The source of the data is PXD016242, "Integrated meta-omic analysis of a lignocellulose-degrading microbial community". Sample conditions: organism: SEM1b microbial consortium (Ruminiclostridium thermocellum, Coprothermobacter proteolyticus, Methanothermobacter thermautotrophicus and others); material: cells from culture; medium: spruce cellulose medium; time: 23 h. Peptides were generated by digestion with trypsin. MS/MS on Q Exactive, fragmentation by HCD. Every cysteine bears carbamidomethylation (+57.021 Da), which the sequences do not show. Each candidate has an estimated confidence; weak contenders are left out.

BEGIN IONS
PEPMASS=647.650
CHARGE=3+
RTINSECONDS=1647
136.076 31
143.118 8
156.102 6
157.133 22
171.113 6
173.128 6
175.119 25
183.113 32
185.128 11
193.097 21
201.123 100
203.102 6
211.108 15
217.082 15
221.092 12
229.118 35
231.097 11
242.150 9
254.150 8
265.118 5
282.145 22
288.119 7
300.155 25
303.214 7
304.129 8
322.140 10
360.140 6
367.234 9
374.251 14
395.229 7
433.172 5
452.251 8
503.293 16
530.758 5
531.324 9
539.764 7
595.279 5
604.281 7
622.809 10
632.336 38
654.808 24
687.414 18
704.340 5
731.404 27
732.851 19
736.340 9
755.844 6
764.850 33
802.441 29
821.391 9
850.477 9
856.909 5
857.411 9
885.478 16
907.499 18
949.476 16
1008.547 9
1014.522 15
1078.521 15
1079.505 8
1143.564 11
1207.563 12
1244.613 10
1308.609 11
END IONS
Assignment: EVALGYTEEM(ox)AVEEAKR (almost certain, 99%)
Mods: oxidation on M10
Elemental formula: C82H133N21O31S
Calculated mass: 1939.9197 Da
Explained intensity: 84%
Protein: NADPH-dependent glutamate synthase (Cst_c05270, L7VLN6)
Residues: 25-41
Precursor neutral mass: 1939.928 Da
Identified fragments: 136.08 imm. Y, 143.12 int VA-CO, 157.13 int AL-CO, 171.11 int VA, 175.12 y1, 185.13 int AL, 193.10 int GY-CO, 201.12 a2, 203.10 int TE-CO, 211.11 b2-H2O, 221.09 int GY, 229.12 b2, 231.10 int TE, 242.15 int ALG, 265.12 int YT, 282.15 b3-H2O, 300.16 b3, 303.21 y2, 304.13 int GYT-H2O, 322.14 int GYT, 360.14 int TEE, 374.25 y3, 395.23 b4-H2O, 452.25 b5-H2O, 503.29 y4, 530.76 y9-H2O++, 539.76 y9++, 595.28 y10-H2O++, 604.28 y10++, 622.81 y11-CH4SO++, 632.34 y5, 654.81 y11++, 704.34 y12-CH4SO++, 731.40 y6, 732.85 y13-CH4SO++, 736.34 y12++, 755.84 y13-H2O++, 764.85 y13++, 802.44 y7, 821.39 y14++, 856.91 y15++, 857.41 y15++ 13C, 885.48 y8-CH4SO, 949.48 y8, 1014.52 y9-CH4SO, 1078.52 y9, 1143.56 y10-CH4SO, 1207.56 y10, 1244.61 y11-CH4SO, 1308.61 y11
Likely interfering peptide: TDATGYGVALTAR, 2+, precursor 648.34. Ions: 217.08 b2, 288.12 b3, 531.32 y5, 687.41 y7, 850.48 y8, 907.50 y9, 1008.55 y10